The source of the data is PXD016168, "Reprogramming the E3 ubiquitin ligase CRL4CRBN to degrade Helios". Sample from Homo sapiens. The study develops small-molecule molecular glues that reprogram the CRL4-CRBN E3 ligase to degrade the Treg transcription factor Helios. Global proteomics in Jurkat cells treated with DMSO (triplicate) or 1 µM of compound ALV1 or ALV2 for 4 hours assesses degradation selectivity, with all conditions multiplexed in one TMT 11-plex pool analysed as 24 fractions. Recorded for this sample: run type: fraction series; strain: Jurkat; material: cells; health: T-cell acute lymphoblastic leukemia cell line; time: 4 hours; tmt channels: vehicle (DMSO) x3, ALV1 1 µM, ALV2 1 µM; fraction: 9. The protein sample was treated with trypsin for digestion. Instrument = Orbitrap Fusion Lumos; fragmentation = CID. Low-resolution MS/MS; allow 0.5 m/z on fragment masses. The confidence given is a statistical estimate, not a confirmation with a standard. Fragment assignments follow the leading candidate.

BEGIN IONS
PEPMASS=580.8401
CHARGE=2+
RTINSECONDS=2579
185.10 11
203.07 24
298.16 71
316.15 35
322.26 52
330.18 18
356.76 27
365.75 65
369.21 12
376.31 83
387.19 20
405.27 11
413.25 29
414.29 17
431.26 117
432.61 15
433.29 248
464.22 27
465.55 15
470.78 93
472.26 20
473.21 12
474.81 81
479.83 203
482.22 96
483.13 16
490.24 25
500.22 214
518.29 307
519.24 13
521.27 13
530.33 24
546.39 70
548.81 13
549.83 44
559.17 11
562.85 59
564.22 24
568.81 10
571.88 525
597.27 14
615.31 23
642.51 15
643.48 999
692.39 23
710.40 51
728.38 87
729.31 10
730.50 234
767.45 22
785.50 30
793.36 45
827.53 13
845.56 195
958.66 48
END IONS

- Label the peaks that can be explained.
  376.31 is y1, 433.29 is y2, 546.39 is y3, 643.48 is y4, 322.26 is y4^2, 730.50 is y5, 365.75 is y5^2, 845.56 is y6, 958.66 is y7, 479.83 is y7^2, 530.33 is y8^2, 203.07 is b2, 316.15 is b3, 431.26 is b4, 518.29 is b5, 615.31 is b6, 728.38 is b7, 785.50 is b8, 356.76 is y5-H2O^2, 470.78 is y7-H2O^2, 298.16 is b3-H2O, 413.25 is b4-H2O, 500.22 is b5-H2O, 710.40 is b7-H2O, 767.45 is b8-H2O, 490.24 is a5, 571.88 is precursor-H2O^2, 519.24 is b5 M+1, 729.31 is b7 M+1

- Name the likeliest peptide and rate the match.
  1. TTLDSPLGK(+229.16) [confident]

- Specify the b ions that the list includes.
  b2, b3, b4, b5, b6, b7 and b8.

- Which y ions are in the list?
  y1, y2, y3, y4, y5, y6, y7 and y8.

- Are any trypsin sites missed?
  Missed sites: 0.

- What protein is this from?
  Methylated-DNA--protein-cysteine methyltransferase (MGMT, P16455), residues 10 to 18.